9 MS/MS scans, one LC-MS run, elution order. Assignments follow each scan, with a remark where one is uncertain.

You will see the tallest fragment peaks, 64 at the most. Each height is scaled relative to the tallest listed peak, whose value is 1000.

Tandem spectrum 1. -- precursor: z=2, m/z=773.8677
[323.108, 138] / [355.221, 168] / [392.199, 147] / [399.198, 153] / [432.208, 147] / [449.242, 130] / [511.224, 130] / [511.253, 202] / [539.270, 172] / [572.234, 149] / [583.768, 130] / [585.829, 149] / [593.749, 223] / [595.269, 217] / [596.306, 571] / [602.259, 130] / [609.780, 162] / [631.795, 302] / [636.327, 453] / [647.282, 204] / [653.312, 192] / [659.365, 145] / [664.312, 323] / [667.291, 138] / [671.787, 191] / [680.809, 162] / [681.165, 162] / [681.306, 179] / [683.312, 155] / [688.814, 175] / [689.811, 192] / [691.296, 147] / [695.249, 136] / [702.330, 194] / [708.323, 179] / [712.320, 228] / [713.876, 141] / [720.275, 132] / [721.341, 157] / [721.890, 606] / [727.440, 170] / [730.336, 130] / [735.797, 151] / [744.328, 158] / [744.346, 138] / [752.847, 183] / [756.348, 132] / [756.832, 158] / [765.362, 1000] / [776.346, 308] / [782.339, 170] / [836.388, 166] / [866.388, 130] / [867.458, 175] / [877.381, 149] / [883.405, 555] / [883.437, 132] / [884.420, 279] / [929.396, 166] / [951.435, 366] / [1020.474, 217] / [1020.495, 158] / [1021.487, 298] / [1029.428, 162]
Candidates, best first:
  AVNNQHTADFHHR | 99%
Modified residues: none
Elemental formula: C65H95N25O20
Calculated monoisotopic mass: 1545.7185 Da
Matched intensity: 34%
Protein: Galectin (XAT740_LOCUS47207, A0A816AIW4)
Observed mass: 1545.721 Da
Fragment matches:
* 399.198 = b4
* 432.208 = y3-NH3
* 449.242 = y3
* 596.306 = y4
* 609.780 = b11-NH3²⁺
* 631.795 = y10²⁺
* 647.282 = b6-NH3
* 664.312 = b6
* 688.814 = y11²⁺
* 765.362 = b7
* 836.388 = b8
* 866.388 = y7-NH3
* 883.405 = y7
* 951.435 = b9
* 1020.474 = y8

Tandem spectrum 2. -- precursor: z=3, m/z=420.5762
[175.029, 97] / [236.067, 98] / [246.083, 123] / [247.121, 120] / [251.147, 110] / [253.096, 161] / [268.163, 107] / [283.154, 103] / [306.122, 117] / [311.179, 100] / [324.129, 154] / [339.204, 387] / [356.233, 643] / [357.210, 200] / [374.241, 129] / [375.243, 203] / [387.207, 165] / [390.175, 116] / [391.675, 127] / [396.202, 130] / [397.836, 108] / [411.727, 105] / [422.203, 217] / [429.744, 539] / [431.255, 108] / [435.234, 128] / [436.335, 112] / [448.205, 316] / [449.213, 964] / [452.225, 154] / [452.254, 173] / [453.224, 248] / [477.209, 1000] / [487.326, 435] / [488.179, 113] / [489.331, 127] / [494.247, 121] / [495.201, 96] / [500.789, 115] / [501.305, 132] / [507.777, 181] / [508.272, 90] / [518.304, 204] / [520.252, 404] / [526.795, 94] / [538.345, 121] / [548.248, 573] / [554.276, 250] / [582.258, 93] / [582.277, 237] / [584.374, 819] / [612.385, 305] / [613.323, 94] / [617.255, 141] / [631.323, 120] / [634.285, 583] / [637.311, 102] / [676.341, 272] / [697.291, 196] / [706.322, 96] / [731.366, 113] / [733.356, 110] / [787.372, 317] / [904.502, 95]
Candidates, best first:
  [Glu->pyro-Glu]-ELDHAKPIQVK | 70%
Observed mass: 1258.707 Da
Fragment matches:
* 324.129 = int(DHA)
* 339.204 = int(PIQ)
* 356.233 = y3-H2O
* 357.210 = y3-NH3
* 374.241 = y3
* 387.207 = b7²⁺
* 435.234 = b8-NH3²⁺
* 449.213 = a4
* 452.225 = int(DHAK)
* 477.209 = b4
* 487.326 = y4
* 507.777 = b9²⁺
* 518.304 = y9²⁺
* 520.252 = a5
* 548.248 = b5
* 584.374 = y5
* 676.341 = b6

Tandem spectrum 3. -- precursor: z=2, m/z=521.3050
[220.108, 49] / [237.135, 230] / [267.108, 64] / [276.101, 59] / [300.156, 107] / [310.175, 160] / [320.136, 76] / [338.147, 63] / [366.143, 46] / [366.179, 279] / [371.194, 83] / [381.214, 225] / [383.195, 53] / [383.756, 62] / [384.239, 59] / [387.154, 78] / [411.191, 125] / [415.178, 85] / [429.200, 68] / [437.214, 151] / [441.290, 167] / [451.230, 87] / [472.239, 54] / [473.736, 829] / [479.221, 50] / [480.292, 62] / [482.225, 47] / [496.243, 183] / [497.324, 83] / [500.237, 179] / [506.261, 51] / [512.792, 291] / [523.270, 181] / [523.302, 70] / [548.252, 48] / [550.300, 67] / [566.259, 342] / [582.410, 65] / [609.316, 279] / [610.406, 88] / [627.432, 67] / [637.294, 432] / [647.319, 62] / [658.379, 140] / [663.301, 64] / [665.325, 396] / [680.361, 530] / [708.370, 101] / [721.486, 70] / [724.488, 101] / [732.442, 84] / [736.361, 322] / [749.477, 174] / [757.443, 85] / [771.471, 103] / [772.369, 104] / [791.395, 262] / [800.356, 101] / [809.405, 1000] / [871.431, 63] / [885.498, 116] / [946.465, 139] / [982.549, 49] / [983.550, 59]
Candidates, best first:
  RQVIIRPC[Carbamidomethyl] | 90%
Modified residues: carbamidomethylation on C8
Elemental formula: C44H80N16O11S
Calculated monoisotopic mass: 1040.5913 Da
Matched intensity: 14%
Observed mass: 1040.595 Da
Fragment matches:
* 276.101 = y2
* 383.756 = b6²⁺
* 384.239 = b3
* 415.178 = y3-NH3
* 480.292 = b4-NH3
* 497.324 = b4
* 512.792 = parent-NH3²⁺
* 582.410 = a5
* 610.406 = b5
* 658.379 = y5
* 749.477 = b6-NH3
* 757.443 = y6
* 885.498 = y7

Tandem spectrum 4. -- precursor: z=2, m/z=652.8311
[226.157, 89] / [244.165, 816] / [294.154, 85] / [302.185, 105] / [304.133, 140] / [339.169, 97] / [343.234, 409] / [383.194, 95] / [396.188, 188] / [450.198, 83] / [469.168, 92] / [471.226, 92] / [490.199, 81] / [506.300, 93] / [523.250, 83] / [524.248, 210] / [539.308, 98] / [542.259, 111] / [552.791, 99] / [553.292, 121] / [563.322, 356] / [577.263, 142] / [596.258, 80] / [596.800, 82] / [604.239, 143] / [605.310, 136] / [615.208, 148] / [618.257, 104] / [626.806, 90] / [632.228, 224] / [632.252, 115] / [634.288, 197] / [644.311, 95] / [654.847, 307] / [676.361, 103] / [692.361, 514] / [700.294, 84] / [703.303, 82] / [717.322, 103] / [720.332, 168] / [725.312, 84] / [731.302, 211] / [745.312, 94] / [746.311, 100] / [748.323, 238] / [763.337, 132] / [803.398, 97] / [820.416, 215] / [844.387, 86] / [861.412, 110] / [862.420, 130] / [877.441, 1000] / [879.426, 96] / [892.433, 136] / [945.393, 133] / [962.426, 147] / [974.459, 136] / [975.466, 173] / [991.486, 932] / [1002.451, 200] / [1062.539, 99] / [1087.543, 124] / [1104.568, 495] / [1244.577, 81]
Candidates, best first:
  AELNGQEGYVPK | 75%
Observed mass: 1303.648 Da
Fragment matches:
* 226.157 = y2-H2O
* 244.165 = y2
* 343.234 = y3
* 506.300 = y4
* 552.791 = y10²⁺
* 553.292 = y10²⁺ 13C
* 563.322 = y5
* 644.311 = parent-NH3²⁺
* 692.361 = y6
* 725.312 = b7-NH3
* 803.398 = y7-NH3
* 820.416 = y7
* 877.441 = y8
* 945.393 = b9-NH3
* 962.426 = b9
* 974.459 = y9-NH3
* 991.486 = y9
* 1087.543 = y10-NH3
* 1104.568 = y10

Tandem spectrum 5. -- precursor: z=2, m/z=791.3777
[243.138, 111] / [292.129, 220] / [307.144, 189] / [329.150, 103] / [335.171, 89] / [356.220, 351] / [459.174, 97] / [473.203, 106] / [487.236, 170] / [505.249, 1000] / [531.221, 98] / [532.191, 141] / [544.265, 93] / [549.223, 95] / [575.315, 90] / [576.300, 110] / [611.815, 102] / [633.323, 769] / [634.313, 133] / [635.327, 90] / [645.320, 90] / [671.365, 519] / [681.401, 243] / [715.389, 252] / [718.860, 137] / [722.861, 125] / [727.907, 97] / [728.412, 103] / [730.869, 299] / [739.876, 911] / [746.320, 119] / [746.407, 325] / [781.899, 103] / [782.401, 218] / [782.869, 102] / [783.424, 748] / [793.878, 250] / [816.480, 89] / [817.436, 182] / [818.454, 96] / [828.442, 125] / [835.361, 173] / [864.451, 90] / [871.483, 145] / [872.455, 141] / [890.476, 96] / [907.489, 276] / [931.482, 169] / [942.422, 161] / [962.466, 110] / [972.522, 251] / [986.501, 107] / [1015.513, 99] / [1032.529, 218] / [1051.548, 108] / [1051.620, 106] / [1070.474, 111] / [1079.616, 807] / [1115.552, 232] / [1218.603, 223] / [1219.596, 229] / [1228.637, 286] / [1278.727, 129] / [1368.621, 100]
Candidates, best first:
  SGFAGETNAIGDSLNK via the M+1 peak | 99%
Modified residues: none
Elemental formula: C66H105N19O26
Calculated monoisotopic mass: 1579.7478 Da
Matched intensity: 24%
Protein: LIM zinc-binding domain-containing protein (XAT740_LOCUS47806, A0A816AU78)
Observed mass: 1580.741 Da (M+1 peak)
Fragment matches:
* 292.129 = b3
* 531.221 = b6-H2O
* 549.223 = b6
* 576.300 = y5
* 633.323 = y6
* 645.320 = y13²⁺
* 718.860 = y14²⁺
* 746.320 = b8-H2O
* 746.407 = y7
* 817.436 = y8
* 835.361 = b9
* 931.482 = y9
* 1015.513 = y10-NH3
* 1032.529 = y10
* 1218.603 = y12
* 1219.596 = y12 13C

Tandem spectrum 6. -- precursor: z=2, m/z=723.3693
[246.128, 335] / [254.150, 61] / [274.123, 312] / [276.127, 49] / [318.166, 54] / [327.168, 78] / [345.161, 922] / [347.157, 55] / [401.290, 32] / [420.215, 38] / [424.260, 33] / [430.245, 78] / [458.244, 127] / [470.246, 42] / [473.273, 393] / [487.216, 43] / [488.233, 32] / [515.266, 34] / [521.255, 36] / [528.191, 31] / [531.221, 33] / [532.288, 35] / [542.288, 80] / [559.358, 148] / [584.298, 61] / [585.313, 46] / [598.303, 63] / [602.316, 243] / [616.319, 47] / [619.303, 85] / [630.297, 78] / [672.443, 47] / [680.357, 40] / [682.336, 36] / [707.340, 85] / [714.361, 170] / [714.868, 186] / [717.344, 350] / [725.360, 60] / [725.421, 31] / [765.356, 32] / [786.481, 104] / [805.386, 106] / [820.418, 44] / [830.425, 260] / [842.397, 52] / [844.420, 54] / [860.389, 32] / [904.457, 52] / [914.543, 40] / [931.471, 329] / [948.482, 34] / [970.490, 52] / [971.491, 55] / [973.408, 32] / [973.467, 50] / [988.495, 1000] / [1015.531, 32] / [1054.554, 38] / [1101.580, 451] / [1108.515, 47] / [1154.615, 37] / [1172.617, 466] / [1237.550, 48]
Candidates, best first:
  C[Carbamidomethyl]LALGTIDDP[Oxidation]VQK | 70%
Observed mass: 1444.724 Da
Fragment matches:
* 246.128 = a2
* 274.123 = b2
* 345.161 = b3
* 458.244 = b4
* 515.266 = b5
* 542.288 = y10-H2O²⁺
* 598.303 = b6-H2O
* 602.316 = y5
* 616.319 = b6
* 714.361 = parent-H2O²⁺
* 714.868 = parent-H2O²⁺ 13C
* 717.344 = y6
* 830.425 = y7
* 844.420 = b8
* 931.471 = y8
* 970.490 = y9-H2O
* 971.491 = y9-H2O 13C
* 988.495 = y9
* 1101.580 = y10
* 1154.615 = y11-H2O
* 1172.617 = y11

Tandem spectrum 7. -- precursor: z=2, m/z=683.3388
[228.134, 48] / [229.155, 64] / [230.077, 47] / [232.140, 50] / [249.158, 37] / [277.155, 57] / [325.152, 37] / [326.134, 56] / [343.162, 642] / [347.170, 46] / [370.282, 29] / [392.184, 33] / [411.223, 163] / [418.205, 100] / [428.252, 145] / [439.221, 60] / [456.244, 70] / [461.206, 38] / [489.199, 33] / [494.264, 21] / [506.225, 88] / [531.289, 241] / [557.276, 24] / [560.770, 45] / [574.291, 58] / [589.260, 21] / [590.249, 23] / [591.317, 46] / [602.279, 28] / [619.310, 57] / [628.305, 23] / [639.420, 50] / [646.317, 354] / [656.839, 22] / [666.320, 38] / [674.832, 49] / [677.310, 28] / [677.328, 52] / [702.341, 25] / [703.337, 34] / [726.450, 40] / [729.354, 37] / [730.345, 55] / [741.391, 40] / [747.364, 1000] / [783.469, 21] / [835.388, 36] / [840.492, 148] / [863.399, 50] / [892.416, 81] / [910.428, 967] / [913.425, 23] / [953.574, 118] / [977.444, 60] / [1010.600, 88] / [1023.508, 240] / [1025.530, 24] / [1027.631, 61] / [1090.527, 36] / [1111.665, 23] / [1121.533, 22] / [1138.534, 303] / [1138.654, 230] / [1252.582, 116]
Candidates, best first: no peptide assigned
Observed mass: 1364.663 Da

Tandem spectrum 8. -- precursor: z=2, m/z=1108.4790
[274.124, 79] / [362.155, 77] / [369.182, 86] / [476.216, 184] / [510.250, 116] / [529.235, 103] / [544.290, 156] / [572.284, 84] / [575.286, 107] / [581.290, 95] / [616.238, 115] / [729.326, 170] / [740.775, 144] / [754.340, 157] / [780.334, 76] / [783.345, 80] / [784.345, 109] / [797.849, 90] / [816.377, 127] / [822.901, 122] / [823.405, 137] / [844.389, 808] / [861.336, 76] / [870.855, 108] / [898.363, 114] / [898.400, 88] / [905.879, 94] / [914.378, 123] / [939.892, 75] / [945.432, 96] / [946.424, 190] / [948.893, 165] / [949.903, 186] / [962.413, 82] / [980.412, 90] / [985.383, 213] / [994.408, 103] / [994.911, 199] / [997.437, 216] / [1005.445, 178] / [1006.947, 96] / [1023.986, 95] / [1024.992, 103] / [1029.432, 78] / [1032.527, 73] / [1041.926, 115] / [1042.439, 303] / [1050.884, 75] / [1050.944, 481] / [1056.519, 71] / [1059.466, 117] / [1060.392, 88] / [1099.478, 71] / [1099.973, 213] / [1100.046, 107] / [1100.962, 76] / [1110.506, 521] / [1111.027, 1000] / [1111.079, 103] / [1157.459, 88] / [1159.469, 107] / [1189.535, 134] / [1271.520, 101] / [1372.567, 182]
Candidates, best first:
  IHC[Carbamidomethyl]VADSDC[Carbamidomethyl]VNTPGDVSC[Carbamidomethyl]LP | 98%
Modified residues: carbamidomethylation on C3, carbamidomethylation on C9 and carbamidomethylation on C18
Elemental formula: C89H142N26O34S3
Calculated monoisotopic mass: 2214.9344 Da
Matched intensity: 45%
Protein: DUF2252 domain-containing protein (EDS130_LOCUS35708, A0A815MKE7)
Observed mass: 2214.943 Da
Fragment matches:
* 274.124 = int(C[Carbamidomethyl]L)
* 476.216 = y4
* 510.250 = b4
* 575.286 = y5
* 581.290 = b5
* 616.238 = int(PGDVSC[Carbamidomethyl])
* 729.326 = y7-H2O
* 783.345 = b7
* 844.389 = y8
* 870.855 = b16²⁺
* 898.363 = b8
* 905.879 = b17-NH3²⁺
* 914.378 = b17²⁺
* 945.432 = y9
* 985.383 = b18-H2O²⁺
* 994.408 = b18²⁺
* 994.911 = b18²⁺ 13C
* 1041.926 = b19-H2O²⁺
* 1042.439 = y10-NH3
* 1050.944 = b19²⁺
* 1059.466 = y10
* 1099.478 = parent-H2O²⁺
* 1099.973 = parent-NH3²⁺
* 1157.459 = b10
* 1271.520 = b11
* 1372.567 = b12

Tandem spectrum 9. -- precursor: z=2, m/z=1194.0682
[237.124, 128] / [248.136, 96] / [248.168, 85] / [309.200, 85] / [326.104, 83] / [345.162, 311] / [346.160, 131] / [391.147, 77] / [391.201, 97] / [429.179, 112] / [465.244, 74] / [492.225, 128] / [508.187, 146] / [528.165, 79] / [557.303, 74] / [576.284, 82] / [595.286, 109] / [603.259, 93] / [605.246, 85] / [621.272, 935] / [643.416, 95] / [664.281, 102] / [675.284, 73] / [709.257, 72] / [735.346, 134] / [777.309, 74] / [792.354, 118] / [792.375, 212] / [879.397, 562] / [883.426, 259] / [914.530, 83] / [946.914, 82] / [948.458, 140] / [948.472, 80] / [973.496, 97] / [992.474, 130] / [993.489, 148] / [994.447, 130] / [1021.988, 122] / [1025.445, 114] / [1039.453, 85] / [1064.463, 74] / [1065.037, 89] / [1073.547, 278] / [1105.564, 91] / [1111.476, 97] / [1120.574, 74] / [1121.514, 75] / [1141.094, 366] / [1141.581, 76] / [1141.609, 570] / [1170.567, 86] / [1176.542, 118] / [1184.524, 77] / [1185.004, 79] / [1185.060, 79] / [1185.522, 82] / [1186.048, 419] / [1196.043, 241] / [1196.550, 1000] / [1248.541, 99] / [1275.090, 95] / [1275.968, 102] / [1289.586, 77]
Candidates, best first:
  C[Carbamidomethyl]LAFEPTNANYLLSGSNDMLR via the M+1 peak | 90%
Modified residues: carbamidomethylation on C1
Elemental formula: C102H160N28O34S2
Calculated monoisotopic mass: 2385.1093 Da
Matched intensity: 29%
Observed mass: 2386.122 Da (M+1 peak)
Fragment matches:
* 345.162 = b3
* 492.225 = b4
* 603.259 = b5-H2O
* 621.272 = b5
* 735.346 = y6
* 792.375 = y7
* 879.397 = y8
* 883.426 = y16²⁺
* 992.474 = y9
* 1105.564 = y10
* 1185.060 = parent-NH3²⁺

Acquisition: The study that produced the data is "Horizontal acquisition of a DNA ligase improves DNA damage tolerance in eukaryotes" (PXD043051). The sample was obtained from Adineta vaga. Sample conditions: material: whole animal soluble protein extract. Protease for the digest: trypsin. For these measurements the instrument was timsTOF Pro.